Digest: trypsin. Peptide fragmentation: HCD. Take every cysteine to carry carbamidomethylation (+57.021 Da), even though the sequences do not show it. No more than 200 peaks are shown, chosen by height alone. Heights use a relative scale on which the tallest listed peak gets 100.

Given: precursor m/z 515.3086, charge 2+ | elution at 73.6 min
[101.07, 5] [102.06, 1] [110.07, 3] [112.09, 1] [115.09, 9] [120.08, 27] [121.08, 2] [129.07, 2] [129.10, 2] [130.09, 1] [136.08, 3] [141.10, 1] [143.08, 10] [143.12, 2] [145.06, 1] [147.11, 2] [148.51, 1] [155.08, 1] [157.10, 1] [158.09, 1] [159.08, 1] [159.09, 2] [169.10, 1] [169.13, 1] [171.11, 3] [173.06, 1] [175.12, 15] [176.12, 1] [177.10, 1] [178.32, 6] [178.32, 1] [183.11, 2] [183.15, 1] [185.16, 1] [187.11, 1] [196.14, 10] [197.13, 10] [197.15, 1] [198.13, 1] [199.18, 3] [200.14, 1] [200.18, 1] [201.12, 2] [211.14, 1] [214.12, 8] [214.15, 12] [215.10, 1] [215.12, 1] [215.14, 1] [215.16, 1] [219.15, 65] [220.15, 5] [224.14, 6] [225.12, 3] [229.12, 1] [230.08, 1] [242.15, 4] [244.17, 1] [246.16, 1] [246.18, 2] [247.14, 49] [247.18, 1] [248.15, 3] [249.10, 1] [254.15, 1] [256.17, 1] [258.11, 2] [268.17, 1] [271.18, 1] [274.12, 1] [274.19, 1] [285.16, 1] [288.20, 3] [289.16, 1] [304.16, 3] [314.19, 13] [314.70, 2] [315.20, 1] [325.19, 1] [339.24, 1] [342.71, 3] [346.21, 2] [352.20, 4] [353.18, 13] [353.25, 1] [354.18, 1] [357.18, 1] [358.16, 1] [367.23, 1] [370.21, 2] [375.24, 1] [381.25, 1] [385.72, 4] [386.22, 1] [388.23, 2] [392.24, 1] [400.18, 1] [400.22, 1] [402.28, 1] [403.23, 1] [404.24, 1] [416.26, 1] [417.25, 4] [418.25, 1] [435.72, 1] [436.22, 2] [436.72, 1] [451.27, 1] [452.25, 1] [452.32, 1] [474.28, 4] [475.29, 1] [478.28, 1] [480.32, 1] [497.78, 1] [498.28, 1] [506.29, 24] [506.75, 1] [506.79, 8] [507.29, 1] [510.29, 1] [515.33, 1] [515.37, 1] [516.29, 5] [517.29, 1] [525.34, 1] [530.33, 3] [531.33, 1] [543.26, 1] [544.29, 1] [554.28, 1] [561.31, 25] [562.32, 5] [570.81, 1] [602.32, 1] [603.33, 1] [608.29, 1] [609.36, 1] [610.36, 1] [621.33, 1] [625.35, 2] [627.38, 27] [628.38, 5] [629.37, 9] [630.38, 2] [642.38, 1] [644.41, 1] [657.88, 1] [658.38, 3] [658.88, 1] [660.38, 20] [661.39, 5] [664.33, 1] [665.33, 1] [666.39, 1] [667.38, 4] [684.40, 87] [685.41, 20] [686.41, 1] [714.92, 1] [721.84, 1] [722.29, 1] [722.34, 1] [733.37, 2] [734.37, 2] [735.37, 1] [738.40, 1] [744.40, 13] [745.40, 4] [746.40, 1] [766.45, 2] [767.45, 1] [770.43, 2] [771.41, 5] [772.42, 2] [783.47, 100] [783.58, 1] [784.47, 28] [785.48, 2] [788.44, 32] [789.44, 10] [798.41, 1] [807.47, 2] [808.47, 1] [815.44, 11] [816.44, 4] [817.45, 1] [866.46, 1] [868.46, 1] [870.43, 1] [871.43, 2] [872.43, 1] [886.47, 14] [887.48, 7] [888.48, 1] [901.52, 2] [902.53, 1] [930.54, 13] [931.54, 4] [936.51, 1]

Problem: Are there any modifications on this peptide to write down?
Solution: No modification to report.

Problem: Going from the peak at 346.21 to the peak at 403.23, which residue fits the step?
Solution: The difference is 57.02, which corresponds to glycine (G), residue mass 57.02.

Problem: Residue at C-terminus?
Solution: Arginine, written R.

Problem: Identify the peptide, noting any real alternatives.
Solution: VFVGPLIER
P(correct): 95%
Alternative assignments: -

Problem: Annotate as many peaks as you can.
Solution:
m/z 175.12: y1
m/z 304.16: y2
m/z 417.25: y3
m/z 530.33: y4
m/z 627.38: y5
m/z 314.19: y5 2+
m/z 684.40: y6
m/z 342.71: y6 2+
m/z 783.47: y7
m/z 392.24: y7 2+
m/z 930.54: y8
m/z 247.14: b2
m/z 346.21: b3
m/z 403.23: b4
m/z 158.09: y1-NH3
m/z 400.22: y3-NH3
m/z 610.36: y5-NH3
m/z 666.39: y6-H2O
m/z 667.38: y6-NH3
m/z 766.45: y7-NH3
m/z 219.15: a2
m/z 375.24: a4
m/z 129.10: internal VG-CO
m/z 155.08: internal GP
m/z 157.10: internal VG
m/z 183.15: internal PL-CO
m/z 211.14: internal PL
m/z 254.15: internal VGP
m/z 268.17: internal GPL
m/z 367.23: internal VGPL
m/z 381.25: internal GPLI
m/z 102.06: imm. E
m/z 112.09: imm. R-NH3
m/z 120.08: imm. F
m/z 121.08: imm. F M+1
m/z 176.12: y1 M+1
m/z 220.15: a2 M+1
m/z 248.15: b2 M+1
m/z 314.70: y5 2+ M+1
m/z 404.24: b4 M+1
m/z 418.25: y3 M+1
m/z 531.33: y4 M+1
m/z 628.38: y5 M+1
m/z 685.41: y6 M+1
m/z 686.41: y6 M+2
m/z 767.45: y7-NH3 M+1
m/z 784.47: y7 M+1
m/z 785.48: y7 M+2
m/z 931.54: y8 M+1
Apparently also in the isolation window: TPHDVTALPAWQALNQHR, 4+, precursor 514.52. Ions: y4 554.28, b7 722.34, y6 738.40, y7 866.46